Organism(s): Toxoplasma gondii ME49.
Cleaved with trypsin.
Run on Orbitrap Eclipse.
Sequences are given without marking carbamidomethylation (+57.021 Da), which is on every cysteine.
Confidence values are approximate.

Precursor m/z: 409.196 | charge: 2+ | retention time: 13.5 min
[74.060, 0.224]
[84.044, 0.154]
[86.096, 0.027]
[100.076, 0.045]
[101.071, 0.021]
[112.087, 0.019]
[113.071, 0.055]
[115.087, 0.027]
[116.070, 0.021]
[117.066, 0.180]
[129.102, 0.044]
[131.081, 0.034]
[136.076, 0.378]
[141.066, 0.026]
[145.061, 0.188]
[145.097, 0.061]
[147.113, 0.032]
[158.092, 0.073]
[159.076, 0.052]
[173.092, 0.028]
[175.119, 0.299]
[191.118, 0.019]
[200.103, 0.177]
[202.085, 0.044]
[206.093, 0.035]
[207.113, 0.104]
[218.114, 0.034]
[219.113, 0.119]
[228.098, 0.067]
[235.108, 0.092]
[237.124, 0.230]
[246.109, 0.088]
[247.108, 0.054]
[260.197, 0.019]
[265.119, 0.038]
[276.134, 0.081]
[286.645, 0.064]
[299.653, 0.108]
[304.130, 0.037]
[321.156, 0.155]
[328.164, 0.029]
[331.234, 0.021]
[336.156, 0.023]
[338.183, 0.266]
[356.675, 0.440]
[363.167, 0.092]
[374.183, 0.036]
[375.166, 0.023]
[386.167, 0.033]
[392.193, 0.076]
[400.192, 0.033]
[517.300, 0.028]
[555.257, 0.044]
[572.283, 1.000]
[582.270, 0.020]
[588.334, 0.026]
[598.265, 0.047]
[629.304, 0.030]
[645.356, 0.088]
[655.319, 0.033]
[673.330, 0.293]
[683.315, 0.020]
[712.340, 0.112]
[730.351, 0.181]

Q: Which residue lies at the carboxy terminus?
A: It is arginine (R).

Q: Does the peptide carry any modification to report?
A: None to report.

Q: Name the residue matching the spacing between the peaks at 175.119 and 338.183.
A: Gap of 163.064 observed, consistent with residue mass 163.063 for tyrosine (Y).

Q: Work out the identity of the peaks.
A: y1 +R = 175.119 | y2 +Y = 338.183 | y4 +YA = 572.283 | y4^2 = 286.645 | y5 +T = 673.330 | y6 +G = 730.351 | b2 +SG = 145.061 | b3 +T = 246.109 | y1-17 = 158.092 | y2-17 = 321.156 | y3-17 = 392.193 | y4-17 = 555.257 | y5-18 = 655.319 | y5-18^2 = 328.164 | y6-18 = 712.340 | y6-18^2 = 356.675 | b3-18 = 228.098 | a2 = 117.066 | a3 = 218.114 | precursor-18^2 = 400.192 | int(GT-28) = 131.081 | int(GT-18) = 141.066 | int(GT) = 159.076 | int(YA-28) = 207.113 | int(YA) = 235.108 | int(TY-28) = 237.124 | int(TY-18) = 247.108 | int(TY) = 265.119 | int(TYA) = 336.156 | immonium T = 74.060 | immonium R-17 = 112.087 | immonium Y = 136.076

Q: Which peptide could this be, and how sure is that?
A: SGTYAYR (0.95)

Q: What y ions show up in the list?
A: y1, y2, y4, y5 and y6.